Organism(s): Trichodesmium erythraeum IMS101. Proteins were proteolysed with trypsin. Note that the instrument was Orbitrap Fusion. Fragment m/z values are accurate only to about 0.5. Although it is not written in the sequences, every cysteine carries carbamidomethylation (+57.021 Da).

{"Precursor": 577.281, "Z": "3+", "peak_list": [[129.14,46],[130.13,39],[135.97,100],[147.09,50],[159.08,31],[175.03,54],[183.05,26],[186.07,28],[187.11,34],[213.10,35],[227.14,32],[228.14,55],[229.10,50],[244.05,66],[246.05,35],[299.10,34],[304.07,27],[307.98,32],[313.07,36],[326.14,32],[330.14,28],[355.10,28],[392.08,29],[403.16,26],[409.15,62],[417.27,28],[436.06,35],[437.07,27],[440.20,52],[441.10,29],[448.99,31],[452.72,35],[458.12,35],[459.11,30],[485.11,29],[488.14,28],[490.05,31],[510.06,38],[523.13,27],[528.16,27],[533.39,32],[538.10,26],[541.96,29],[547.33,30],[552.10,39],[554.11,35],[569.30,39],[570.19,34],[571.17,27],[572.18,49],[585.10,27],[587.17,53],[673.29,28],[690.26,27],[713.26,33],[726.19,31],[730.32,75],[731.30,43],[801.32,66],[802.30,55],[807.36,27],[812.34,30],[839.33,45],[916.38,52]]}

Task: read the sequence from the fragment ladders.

In neutral form, the 3+ precursor at m/z 577.281 has a mass of 1728.821 Da.

y-ion series, C-terminus onward, starting at 19.018 (water plus a proton):
y1 147.09: +128.07 = K/Q
y2 246.05: +98.96 = V
y3 409.15: +163.10 = Y
y4 572.18: +163.03 = Y
y5 673.29: +101.11 = T
y6 730.32: +57.03 = G
y7 801.32: +71.00 = A
y8 916.38: +115.06 = D
Between the last y ion and the whole peptide (MH+): 813.45 = unidentified residues

Stepping through the b ions from the N-terminus, beginning from a proton (1.007):
b? 458.12: +457.11 = unidentified residues
b? 587.17: +129.05 = E

Joining the ladders at b 587.17 and y 916.38: 227.29 = a gap (could be A + R, or K/Q + V, or L/I + N, in either order)

So far the sequence reads [457.11 Da]E[227.29 Da]DAGTYYV(K/Q), with masses in place of the unread parts.

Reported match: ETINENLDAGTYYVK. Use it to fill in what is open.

Gap 457.11 -> ETIN (457.217)
Gap 227.29 -> NL (227.127)
Calculated mass 1728.821 Da; observed 1728.821 Da.

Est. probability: 99%
Interpreted peaks: y1 147.09 | y2 246.05 | y3 409.15 | y4 572.18 | y5 673.29 | y6 730.32 | y7 801.32 | y8 916.38 | b4 458.12 | b5 587.17 | y2-H2O 228.14 | b3-H2O 326.14 | y7-H2O^2 or y3-NH3 392.08 | Imm-Y 135.97 | y6 isotope 731.30